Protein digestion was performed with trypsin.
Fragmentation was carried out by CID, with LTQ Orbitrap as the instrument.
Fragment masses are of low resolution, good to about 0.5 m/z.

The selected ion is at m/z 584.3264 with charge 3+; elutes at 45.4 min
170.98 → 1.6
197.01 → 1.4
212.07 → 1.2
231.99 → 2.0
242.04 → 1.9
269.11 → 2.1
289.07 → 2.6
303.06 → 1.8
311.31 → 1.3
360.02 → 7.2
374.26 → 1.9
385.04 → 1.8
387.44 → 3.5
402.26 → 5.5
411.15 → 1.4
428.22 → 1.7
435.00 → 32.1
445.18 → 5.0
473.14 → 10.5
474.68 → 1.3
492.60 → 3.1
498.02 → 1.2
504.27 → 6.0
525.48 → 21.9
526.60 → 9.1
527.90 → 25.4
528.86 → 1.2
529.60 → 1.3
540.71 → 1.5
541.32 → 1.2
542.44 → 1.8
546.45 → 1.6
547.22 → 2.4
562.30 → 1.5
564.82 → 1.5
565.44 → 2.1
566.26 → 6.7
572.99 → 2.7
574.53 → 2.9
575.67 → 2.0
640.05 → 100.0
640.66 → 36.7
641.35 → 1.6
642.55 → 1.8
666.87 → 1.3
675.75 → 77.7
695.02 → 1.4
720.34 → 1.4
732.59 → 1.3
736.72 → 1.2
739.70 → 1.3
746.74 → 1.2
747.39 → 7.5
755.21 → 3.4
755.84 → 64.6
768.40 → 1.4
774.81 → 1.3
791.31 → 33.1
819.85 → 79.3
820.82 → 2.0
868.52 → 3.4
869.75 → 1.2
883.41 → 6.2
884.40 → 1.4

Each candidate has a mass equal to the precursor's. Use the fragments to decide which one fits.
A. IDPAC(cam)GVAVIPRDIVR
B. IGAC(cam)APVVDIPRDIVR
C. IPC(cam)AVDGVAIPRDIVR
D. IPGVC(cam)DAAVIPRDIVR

Which one? B, IGAC(cam)APVVDIPRDIVR.

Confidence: 99%
Ions assigned:
y11^2 640.05
y15^2 819.85
y12^2 675.75
y13^2 755.84
y14^2 791.31
y7^2 435.00
y14^3 527.90
b5 473.14
b9 883.41
y13^3 504.27
b4 402.26
y3 387.44
y7 868.52
y8^2 492.60
b11^2 547.22
b9 isotope 884.40